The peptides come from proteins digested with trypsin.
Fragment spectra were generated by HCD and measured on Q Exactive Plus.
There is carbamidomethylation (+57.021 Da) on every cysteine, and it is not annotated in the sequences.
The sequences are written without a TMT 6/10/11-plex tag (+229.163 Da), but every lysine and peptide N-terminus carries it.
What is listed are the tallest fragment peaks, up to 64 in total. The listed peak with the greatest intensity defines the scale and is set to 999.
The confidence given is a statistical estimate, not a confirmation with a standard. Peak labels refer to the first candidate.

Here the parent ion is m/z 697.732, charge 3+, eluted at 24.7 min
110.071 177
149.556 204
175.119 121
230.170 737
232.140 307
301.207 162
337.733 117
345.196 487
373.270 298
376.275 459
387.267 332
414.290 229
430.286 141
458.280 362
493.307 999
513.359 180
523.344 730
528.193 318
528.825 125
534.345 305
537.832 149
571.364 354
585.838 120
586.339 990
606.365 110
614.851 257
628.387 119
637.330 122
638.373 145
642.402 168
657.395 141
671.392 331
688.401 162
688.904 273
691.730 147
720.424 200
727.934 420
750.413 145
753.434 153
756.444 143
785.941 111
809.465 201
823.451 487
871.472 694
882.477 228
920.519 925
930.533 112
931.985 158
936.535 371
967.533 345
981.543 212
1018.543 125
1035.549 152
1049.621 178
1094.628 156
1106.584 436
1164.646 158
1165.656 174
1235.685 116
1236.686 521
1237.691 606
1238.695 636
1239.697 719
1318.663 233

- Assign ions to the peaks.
  175.119 y1; 230.170 intact tag; 232.140 y2; 337.733 b2^2+; 387.267 b3^2+; 493.307 b5^2+; 528.825 b6^2+; 586.339 b7^2+; 614.851 b8^2+; 637.330 y5; 671.392 b9^2+; 691.730 precursor-H2O^3+; 727.934 b10^2+; 750.413 y6; 809.465 b11^2+; 920.519 y8; 930.533 b13^2+; 1035.549 y9; 1106.584 y10; 1318.663 y12

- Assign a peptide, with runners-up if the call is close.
  SKVPDAN(+0.98)GILYLEGR
Posterior probability: 0.99

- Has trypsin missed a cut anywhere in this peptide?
  1: after K2.

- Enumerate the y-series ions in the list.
  y1, y2, y5, y6, y8, y9, y10 and y12.